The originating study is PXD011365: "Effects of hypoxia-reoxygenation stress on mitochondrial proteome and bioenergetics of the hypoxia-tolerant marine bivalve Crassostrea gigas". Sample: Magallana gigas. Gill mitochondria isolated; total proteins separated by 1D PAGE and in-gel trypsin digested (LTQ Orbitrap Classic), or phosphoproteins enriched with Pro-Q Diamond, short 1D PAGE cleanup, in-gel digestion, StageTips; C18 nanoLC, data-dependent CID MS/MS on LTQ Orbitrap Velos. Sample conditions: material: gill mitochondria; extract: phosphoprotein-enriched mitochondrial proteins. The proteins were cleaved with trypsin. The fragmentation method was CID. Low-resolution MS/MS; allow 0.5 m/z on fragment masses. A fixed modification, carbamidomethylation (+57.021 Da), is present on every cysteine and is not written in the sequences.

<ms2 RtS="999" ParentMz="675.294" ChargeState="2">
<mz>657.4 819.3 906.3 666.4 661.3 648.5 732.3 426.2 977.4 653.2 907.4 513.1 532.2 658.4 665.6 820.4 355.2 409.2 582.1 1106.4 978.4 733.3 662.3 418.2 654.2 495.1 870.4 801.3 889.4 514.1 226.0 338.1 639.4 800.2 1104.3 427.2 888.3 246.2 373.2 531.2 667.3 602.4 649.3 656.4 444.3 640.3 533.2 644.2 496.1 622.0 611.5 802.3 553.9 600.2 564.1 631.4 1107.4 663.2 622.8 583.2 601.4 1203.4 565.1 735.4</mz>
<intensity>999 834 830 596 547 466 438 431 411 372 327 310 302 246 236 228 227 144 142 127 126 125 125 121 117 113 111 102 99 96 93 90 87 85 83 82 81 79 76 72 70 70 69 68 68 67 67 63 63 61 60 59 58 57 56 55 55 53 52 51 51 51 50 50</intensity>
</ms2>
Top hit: ENEASSAENGDVK
Estimated probability: 0.99
Other candidates: none in contention
Elemental formula: C52H84N16O26
Calculated mass: 1348.5743 Da
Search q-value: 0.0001
Observed mass: 1348.573 Da
Peak assignments: 819.3 y8; 906.3 y9; 666.4 parent-H2O++; 661.3 y6; 732.3 y7; 426.2 b4-H2O; 977.4 y10; 907.4 y9 M+1; 513.1 b5-H2O; 532.2 y5; 820.4 y8 M+1; 355.2 b3-H2O; 1106.4 y11; 978.4 y10 M+1; 733.3 y7 M+1; 662.3 y6 M+1; 418.2 y4; 801.3 b8-NH3 or y8-H2O; 889.4 y9-NH3; 226.0 b2-H2O; 800.2 b8-H2O; 1104.3 b11; 888.3 y9-H2O; 246.2 y2; 373.2 b3; 531.2 b5; 533.2 y5 M+1; 644.2 y6-NH3; 553.9 y11++; 600.2 b6-H2O; 1107.4 y11 M+1